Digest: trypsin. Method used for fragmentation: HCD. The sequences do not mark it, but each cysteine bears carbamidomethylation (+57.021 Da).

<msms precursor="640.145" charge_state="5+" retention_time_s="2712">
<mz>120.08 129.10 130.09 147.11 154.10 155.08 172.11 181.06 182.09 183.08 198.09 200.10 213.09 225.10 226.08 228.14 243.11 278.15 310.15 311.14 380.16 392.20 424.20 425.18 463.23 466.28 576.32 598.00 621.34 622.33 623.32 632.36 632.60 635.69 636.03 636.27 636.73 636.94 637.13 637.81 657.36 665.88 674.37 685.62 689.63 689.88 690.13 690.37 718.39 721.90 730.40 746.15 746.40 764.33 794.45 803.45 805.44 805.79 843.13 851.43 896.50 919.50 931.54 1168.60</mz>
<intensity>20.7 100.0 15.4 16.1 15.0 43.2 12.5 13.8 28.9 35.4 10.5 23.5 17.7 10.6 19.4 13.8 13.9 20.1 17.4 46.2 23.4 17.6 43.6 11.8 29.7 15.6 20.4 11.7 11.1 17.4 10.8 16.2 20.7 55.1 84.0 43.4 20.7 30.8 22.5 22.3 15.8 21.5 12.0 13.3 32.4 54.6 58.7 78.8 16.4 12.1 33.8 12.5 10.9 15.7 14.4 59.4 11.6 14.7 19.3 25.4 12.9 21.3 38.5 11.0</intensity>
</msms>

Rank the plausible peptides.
{"QAQNPDQGPKLDLGFKEGQTIKLNIANMK": "99%"}

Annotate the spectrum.
y1 (147.11), y2 (278.15), y3 (392.20), y4 (463.23), y5 (576.32), y6 (690.37), y7 (803.45), y8 (931.54), y8 2+ (466.28), y12 2+ (665.88), y13 2+ (730.40), y14 2+ (794.45), y16 2+ (896.50), y16 3+ (598.00), y17 3+ (635.69), y22 3+ (805.79), b2 (200.10), y1-H2O (129.10), y1-NH3 (130.09), y12-NH3 2+ (657.36), y13-NH3 2+ (721.90), b2-H2O (182.09), b2-NH3 (183.08), b3-H2O (310.15), b3-NH3 (311.14), b4-H2O (424.20), b4-NH3 (425.18), b6-H2O (636.27), b7-H2O (764.33), b12-H2O 2+ (637.81), a2 (172.11), parent-NH3 5+ (636.73), internal GP (155.08), internal PD (213.09), internal LN (228.14), internal QN (243.11), internal PDQGPK (623.32), imm. F (120.08), y17 3+ M+1 (636.03)

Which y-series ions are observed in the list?
y1, y2, y3, y4, y5, y6, y7, y8, y12, y13, y14, y16, y17 and y22.

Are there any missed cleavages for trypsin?
3 missed, following K10, K16 and K22.